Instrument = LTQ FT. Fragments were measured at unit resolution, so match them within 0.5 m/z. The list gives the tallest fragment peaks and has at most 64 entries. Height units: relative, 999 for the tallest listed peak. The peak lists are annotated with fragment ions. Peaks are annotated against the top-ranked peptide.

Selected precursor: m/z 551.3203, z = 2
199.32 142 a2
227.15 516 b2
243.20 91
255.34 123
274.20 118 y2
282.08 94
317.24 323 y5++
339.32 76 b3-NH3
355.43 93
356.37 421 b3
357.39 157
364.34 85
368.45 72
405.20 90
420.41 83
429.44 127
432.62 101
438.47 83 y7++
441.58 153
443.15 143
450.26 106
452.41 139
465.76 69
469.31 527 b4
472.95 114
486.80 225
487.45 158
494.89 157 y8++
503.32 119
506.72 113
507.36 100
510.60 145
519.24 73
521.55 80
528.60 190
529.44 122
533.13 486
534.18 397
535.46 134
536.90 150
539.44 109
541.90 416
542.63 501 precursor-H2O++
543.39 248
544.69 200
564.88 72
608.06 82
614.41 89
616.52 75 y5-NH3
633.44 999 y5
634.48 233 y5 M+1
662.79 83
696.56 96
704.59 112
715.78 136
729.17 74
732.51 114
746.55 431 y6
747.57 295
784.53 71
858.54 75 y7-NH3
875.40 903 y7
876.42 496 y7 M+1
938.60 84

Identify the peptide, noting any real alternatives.
LLEP[Oxidation]VM[Oxidation]IVR
Reliability: 99%
Could also be: none

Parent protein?
V-type proton ATPase subunit E 2 (ATP6V1E2, Q96A05), residues 127 to 135.

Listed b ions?
b2, b3 and b4.